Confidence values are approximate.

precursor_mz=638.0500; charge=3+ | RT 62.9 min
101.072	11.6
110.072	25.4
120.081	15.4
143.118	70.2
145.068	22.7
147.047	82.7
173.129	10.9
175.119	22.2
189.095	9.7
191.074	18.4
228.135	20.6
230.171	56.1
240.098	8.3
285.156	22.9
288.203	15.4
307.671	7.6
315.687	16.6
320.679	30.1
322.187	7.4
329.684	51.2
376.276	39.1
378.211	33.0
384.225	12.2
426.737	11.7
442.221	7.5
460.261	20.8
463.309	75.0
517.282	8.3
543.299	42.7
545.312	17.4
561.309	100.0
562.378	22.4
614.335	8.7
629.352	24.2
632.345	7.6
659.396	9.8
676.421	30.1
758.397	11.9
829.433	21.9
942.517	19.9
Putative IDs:
- [TMT6plex]-TETPPPLASLNVSK[TMT6plex]	highly likely, 90%
Modifications: a TMT 6/10/11-plex tag on the N-terminus and a TMT 6/10/11-plex tag on K14 | Elemental formula: C80[13C]8H148N18[15N]2O26 | Monoisotopic mass: 1911.1083 Da | Error: +10.4 ppm | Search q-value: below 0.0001 | Source protein: Protein LSM12 (Lsm12, Q9D0R8) | Neutral mass: 1911.128 Da
Labelled peaks: 561.309 [b3] | 463.309 [y2] | 230.171 [cleaved tag] | 543.299 [b3-H2O] | 376.276 [y1] | 676.421 [y4] | 562.378 [y3] | 460.261 [b2] | 659.396 [y4-NH3]

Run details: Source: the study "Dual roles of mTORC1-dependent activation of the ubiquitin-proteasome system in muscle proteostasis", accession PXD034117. The analysed material came from Mus musculus. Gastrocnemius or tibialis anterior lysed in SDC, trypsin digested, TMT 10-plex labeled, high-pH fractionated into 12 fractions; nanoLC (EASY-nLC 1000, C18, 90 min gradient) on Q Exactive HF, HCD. Sample details: material: skeletal muscle. The sample was digested using trypsin. MS used: Q Exactive HF.